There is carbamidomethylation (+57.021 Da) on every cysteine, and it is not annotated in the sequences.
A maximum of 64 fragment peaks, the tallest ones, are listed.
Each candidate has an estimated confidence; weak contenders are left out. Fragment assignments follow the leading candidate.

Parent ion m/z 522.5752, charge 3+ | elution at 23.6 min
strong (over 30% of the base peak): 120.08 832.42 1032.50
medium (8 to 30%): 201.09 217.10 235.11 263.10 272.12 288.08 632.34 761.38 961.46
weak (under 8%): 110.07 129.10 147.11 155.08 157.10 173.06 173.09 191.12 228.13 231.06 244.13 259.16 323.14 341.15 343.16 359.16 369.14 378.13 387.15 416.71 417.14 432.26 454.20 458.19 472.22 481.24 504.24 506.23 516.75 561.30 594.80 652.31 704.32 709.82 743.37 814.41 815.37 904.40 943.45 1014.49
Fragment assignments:
147.11 → y1
432.26 → y3
561.30 → y4
632.34 → y5
761.38 → y6
832.42 → y7
416.71 → y7^2+
961.46 → y8
481.24 → y8^2+
1032.50 → y9
516.75 → y9^2+
594.80 → y11^2+
652.31 → y12^2+
709.82 → y13^2+
263.10 → b2
378.13 → b3
129.10 → y1-18
743.37 → y6-18
814.41 → y7-18
943.45 → y8-18
1014.49 → y9-18
417.14 → b4-18
235.11 → a2
157.10 → GV internal
173.06 → DG internal
173.09 → AE-28 internal
201.09 → AE internal
228.13 → GVA internal
231.06 → DD internal
272.12 → DGV internal
288.08 → DDG internal
343.16 → DGVA internal
387.15 → DDGV internal
120.08 → immonium F
Leading candidate: FDDGVAEAEAEREK
Est. probability: 99%
PTMs: none; Molecular formula: C65H100N18O27; Mass error: +2.1 ppm; Intensity explained: 87%; Bond coverage: 11 of 13; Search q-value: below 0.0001; From protein: DUF8004 domain-containing protein (SMACR_00602, A0A8S8ZHC0); Location: 630-643; Organism: Sordaria macrospora; Neutral mass: 1564.704 Da

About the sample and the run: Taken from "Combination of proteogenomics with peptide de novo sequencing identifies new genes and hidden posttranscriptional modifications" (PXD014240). Sample source (organism): Sordaria macrospora. Proteins were subjected to digestion with trypsin.